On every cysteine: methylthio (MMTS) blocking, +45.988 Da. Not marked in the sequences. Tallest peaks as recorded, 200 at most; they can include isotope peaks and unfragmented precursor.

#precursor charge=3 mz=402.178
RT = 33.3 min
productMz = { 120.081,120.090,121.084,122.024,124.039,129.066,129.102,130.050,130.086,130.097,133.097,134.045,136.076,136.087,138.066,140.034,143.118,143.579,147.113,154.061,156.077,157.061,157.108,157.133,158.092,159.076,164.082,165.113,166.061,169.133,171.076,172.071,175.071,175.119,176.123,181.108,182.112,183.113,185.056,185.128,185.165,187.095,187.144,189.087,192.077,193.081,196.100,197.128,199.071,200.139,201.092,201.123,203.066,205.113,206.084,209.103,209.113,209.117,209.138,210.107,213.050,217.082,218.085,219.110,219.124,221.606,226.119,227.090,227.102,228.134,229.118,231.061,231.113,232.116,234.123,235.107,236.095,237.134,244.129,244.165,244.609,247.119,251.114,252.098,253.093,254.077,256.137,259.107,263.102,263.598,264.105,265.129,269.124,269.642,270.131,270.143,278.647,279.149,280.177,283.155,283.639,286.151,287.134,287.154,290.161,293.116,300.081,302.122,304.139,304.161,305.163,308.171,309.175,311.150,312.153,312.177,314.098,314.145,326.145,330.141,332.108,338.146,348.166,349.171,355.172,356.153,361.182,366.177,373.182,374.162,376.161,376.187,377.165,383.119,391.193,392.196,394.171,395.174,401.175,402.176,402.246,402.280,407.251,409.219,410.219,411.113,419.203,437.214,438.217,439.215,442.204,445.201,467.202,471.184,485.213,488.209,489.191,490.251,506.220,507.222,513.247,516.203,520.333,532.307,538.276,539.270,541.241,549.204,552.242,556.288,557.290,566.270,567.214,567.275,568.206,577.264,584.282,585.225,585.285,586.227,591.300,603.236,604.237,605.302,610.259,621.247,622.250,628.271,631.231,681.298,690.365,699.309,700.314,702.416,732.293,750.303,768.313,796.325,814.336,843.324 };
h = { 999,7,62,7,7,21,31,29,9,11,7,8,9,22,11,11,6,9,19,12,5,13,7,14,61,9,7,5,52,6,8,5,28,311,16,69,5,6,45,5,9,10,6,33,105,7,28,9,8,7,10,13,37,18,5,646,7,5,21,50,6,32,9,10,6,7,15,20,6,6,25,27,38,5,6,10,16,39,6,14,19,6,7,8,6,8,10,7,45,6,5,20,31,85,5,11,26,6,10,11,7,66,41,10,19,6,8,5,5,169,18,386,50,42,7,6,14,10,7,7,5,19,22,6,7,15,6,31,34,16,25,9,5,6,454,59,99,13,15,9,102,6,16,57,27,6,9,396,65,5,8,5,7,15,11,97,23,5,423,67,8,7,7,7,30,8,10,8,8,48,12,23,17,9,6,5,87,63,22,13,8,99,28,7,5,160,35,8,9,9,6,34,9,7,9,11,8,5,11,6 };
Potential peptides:
  AHVEFDDSER 99%
Modifications: none
Formula: C50H73N15O20
Explained intensity: 77%
Order not fixed by the main ion series: A1-H2
What each peak is: 120.08 -> immonium F; 209.10 -> b2; 391.19 -> y3; 506.22 -> y4; 437.21 -> b4; 308.17 -> b3; 175.12 -> y1; 304.16 -> y2; 621.25 -> y5; 603.24 -> y5-H2O; 488.21 -> y4-H2O; 584.28 -> b5; 181.11 -> a2; 507.22 -> y4 iso1; 286.15 -> y2-H2O; 438.22 -> b4 iso1; 121.08 -> immonium F iso1; 158.09 -> y1-NH3; 392.20 -> y3 iso1; 409.22 -> a4; 309.18 -> b3 iso1; 556.29 -> a5; 185.06 -> DS-H2O internal; 263.10 -> FD internal; 287.13 -> y2-NH3; 237.13 -> HV internal; 203.07 -> DS internal; 622.25 -> y5 iso1; 373.18 -> y3-H2O; 699.31 -> b6; 189.09 -> SE-CO internal; 217.08 -> SE internal; 366.18 -> HVE internal; 175.07 -> DS-CO internal; 196.10 -> y3 2+; 604.24 -> y5-H2O iso1; 410.22 -> a4 iso1; 231.06 -> DD internal; 229.12 -> VE internal; 489.19 -> y4-NH3; 566.27 -> b5-H2O; 348.17 -> HVE-H2O internal; 585.29 -> b5 iso1; 209.14 -> HV-CO internal; 290.16 -> b3-H2O; 244.61 -> y4-H2O 2+; 305.16 -> y2 iso1; 176.12 -> y1 iso1; 314.10 -> DSE-H2O internal; 201.12 -> VE-CO internal; 557.29 -> a5 iso1; 814.34 -> b7; 750.30 -> y6-H2O; 187.10 -> y3-H2O 2+; 287.15 -> y2-H2O iso1; 219.11 -> b4 2+; 280.18 -> a3; 235.11 -> FD-CO internal; 700.31 -> b6 iso1; 143.58 -> y2-H2O 2+; 567.28 -> b5-H2O iso1; 218.09 -> SE internal iso1; 419.20 -> b4-H2O; 402.18 -> prec 3+; 681.30 -> b6-H2O; 376.19 -> VEF internal; 199.07 -> SE-H2O internal; 768.31 -> y6; 513.25 -> HVEF internal; 283.64 -> b5-H2O 2+; 157.11 -> y1-H2O; 349.17 -> HVE-H2O internal iso1; 302.12 -> y5-H2O 2+; 264.11 -> FD internal iso1; 332.11 -> DSE internal; 796.33 -> b7-H2O; 182.11 -> a2 iso1

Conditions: Sample organism: Marchantia polymorpha. Proteolysis: trypsin. Instrument: Orbitrap Exploris 480 (fragmentation by HCD).